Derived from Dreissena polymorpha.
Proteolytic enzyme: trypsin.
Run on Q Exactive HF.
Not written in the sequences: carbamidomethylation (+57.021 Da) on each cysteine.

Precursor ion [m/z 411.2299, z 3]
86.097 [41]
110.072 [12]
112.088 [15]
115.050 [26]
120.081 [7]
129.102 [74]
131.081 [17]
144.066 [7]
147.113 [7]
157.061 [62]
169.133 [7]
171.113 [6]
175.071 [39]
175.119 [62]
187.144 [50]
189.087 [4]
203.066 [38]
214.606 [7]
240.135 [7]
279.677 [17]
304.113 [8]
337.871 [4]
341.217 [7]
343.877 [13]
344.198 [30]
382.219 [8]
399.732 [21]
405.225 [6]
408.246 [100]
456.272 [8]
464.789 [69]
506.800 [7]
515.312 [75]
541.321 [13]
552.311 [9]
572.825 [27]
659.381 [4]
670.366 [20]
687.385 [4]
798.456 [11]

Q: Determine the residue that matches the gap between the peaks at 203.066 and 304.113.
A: The peaks are 101.047 apart, matching threonine (T) with residue mass 101.048.

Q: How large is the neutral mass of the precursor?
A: First m/z − 1.00728, then × 3: 1230.668 Da.

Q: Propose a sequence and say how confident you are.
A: SDTLKENLRR
Posterior probability: 99%

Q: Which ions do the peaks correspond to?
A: 175.119 (y1), 279.677 (y4++), 687.385 (y5), 344.198 (y5++), 408.246 (y6++), 464.789 (y7++), 515.312 (y8++), 343.877 (y8+++), 572.825 (y9++), 382.219 (y9+++), 203.066 (b2), 304.113 (b3), 541.321 (y4-NH3), 670.366 (y5-NH3), 798.456 (y6-NH3), 399.732 (y6-NH3++), 456.272 (y7-NH3++), 506.800 (y8-NH3++), 175.071 (a2), 405.225 (precursor-H2O+++), 86.097 (Imm-L/I), 112.088 (Imm-R-NH3)